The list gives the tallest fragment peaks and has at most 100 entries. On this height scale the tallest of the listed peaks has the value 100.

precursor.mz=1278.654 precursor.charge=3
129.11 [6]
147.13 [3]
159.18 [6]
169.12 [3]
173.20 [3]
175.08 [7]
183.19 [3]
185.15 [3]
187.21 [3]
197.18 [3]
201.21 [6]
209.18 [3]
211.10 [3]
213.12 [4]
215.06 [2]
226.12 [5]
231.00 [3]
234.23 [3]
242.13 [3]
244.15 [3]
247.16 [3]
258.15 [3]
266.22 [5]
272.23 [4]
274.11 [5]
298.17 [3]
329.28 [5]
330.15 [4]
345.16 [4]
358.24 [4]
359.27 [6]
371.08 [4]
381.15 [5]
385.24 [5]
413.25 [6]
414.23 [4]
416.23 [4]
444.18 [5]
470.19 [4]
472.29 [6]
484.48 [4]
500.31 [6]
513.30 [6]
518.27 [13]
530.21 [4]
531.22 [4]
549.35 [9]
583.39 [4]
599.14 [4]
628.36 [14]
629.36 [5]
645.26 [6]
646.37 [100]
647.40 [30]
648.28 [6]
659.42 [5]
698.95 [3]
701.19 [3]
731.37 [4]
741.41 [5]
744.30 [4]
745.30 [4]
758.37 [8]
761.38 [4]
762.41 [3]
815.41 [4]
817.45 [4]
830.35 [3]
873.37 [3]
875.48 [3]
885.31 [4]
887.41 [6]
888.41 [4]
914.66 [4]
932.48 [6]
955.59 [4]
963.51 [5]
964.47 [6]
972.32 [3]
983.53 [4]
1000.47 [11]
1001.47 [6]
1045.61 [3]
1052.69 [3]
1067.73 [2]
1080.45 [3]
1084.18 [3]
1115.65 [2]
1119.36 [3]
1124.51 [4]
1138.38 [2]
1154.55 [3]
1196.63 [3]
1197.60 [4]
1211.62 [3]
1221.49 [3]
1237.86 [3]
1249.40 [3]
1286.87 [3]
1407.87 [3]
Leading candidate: DKDGNDIELPVFGSVAEAIKETGADVSIAFVPPAFSK
Chance of being right: 0.99
Chemical formula: C173H269N41O57
Matched intensity: 45%
Bonds covered: 16 of 36
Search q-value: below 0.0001
Organism: Mycolicibacterium smegmatis
Order not fixed by the main ion series: D1-K2, P10-V11, F12-I19, K20-I28, A29-V31, P33-A34
Explained peaks:
147.13	y(1) +K
234.23	y(2) +S
381.15	y(3) +F
549.35	y(5) +PA
646.37	y(6) +P
963.51	y(9) +AFV
932.48	y(18)++
244.15	b(2) +DK
359.27	b(3) +D
416.23	b(4) +G
530.21	b(5) +N
645.26	b(6) +D
758.37	b(7) +I
887.41	b(8) +E
1000.47	b(9) +L
1196.63	b(11) +PV
129.11	y(1)-H2O
628.36	y(6)-H2O
875.48	y(8)-NH3
226.12	b(2)-H2O
647.40	y(6) isotope
888.41	b(8) isotope
1001.47	b(9) isotope

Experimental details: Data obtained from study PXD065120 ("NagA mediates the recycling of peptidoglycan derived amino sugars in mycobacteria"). Organism of origin: Mycolicibacterium smegmatis. The sample: material: whole cells; medium: Middlebrook 7H9; time: mid-exponential phase (OD600 0.8); genotype: wild type. Proteins were cut into peptides with trypsin. The spectra were recorded on Orbitrap Fusion. MS2 resolution: low (0.5 m/z tolerance).